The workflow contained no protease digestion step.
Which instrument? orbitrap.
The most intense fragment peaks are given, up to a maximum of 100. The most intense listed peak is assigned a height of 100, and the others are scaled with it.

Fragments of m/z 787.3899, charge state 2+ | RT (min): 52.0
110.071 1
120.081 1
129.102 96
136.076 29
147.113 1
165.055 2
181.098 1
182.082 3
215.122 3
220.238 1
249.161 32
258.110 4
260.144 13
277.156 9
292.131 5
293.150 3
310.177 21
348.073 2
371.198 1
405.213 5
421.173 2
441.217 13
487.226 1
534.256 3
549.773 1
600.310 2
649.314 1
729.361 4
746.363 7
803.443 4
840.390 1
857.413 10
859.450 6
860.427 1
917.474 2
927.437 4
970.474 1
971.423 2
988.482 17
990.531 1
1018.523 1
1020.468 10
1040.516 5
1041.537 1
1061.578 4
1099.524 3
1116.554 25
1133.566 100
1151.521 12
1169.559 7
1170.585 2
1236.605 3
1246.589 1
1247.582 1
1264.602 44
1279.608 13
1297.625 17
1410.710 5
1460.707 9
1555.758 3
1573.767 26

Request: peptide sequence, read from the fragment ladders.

The precursor ion at m/z 787.3899 carries charge 2+, so its neutral mass is 1572.765 Da.

y ions in order from the C-terminus, measured from water plus a proton (19.018):
y1 182.082: +163.064 = Y
y2 310.177: +128.095 = K
y3 441.217: +131.040 = M
y? 927.437: +486.220 = a gap that this step does not resolve
y? 1040.516: +113.079 = L/I
y? 1169.559: +129.043 = E
y? 1297.625: +128.066 = Q
Between the last y ion and the whole peptide (MH+): 276.15 = maybe L/I + Y; order not shown

b series, read from the N-terminus, starting from a proton (1.007):
b2 277.156: +276.149 = maybe L/I + Y; order not shown
b3 405.213: +128.057 = Q
b4 534.256: +129.043 = E
b6 803.443: +269.187 = maybe L/I + R; order not shown
b7 917.474: +114.031 = N
b8 1018.523: +101.049 = T
b9 1133.566: +115.043 = D
b10 1264.602: +131.036 = M
Remainder from the last b ion to MH+ minus water: 291.16 = maybe K + Y; order not shown

Between the cleavages of b 803.443 and y 927.437, by the precursor mass: 156.10 = R

Sequence with mass gaps: <gap 276.149>QELRNTDMKY. I and L are not distinguished.

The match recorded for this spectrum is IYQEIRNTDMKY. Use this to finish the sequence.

276.149 Da is IY, whose residues add up to 276.147.
Whole peptide: calculated 1572.761 Da, measured 1572.765.

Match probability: 99%
Explained peaks:
136.076  immonium Y
182.082  y1
249.161  a2
258.110  internal QE
260.144  internal MK
277.156  b2
292.131  internal YQ
293.150  y2-NH3
310.177  y2
405.213  b3
421.173  internal YQE
441.217  y3
487.226  internal RNTD
534.256  b4
649.314  y10++
803.443  b6
917.474  b7
927.437  y7
990.531  a8
1018.523  b8
1040.516  y8
1133.566  b9
1169.559  y9
1236.605  a10
1246.589  b10-H2O
1247.582  b10-NH3
1264.602  b10
1279.608  y10-H2O
1297.625  y10
1573.767  precursor